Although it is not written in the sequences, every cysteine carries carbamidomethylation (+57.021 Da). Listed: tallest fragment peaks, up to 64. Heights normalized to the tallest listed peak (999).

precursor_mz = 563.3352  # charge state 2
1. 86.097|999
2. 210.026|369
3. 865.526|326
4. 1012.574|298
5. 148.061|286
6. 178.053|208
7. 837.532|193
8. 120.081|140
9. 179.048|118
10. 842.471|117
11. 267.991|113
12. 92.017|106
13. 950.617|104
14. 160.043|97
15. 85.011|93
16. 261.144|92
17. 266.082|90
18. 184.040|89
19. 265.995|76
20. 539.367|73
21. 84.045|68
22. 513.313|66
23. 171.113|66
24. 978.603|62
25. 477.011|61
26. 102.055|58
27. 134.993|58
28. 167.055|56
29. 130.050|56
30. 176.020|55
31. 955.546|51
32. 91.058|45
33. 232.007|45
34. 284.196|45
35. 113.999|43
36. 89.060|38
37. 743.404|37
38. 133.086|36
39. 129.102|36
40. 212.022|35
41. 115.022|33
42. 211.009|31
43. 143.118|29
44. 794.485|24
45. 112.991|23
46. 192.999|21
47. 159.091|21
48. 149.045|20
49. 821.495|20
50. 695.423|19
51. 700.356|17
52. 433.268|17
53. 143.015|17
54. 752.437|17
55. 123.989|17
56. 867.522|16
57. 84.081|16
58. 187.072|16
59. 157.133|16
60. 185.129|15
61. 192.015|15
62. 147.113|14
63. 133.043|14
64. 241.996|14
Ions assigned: y1 +E = 148.061 | y2 +L = 261.144 | y7 = 743.404 | y8 +V = 842.471 | y9 +L = 955.546 | y10 +G = 1012.574 | b2 +IG = 171.113 | b3 +L = 284.196 | b5 +VR = 539.367 | b8 +PGT = 794.485 | b9 +A = 865.526 | b9²⁺ = 433.268 | b10 +L = 978.603 | y1-H2O = 130.050 | a2 = 143.118 | a9 = 837.532 | a10 = 950.617 | internal-AL-CO = 157.133 | internal-AL = 185.129 | E-H2O immonium = 84.045 | L/I immonium = 86.097 | E immonium = 102.055
Putative peptide: IGLVRPGTALE
Probability correct: 99%
Runners-up: none in contention
Modifications: none
Formula: C50H88N14O15
Mass error: +0.4 ppm
Share of listed intensity explained: 55%
Backbone bonds with an ion: 8 of 10
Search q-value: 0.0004
Stretches of unproven order: P6-T8

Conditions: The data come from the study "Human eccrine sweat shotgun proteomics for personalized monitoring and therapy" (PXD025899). Sample source (organism): Homo sapiens. Conditions of this sample: material: eccrine sweat; clinical group: healthy. Proteins were cut into peptides with trypsin. Instrument = Q Exactive Plus. Multiply charged fragments may be listed at their singly charged m/z, since the data were charge-deconvoluted.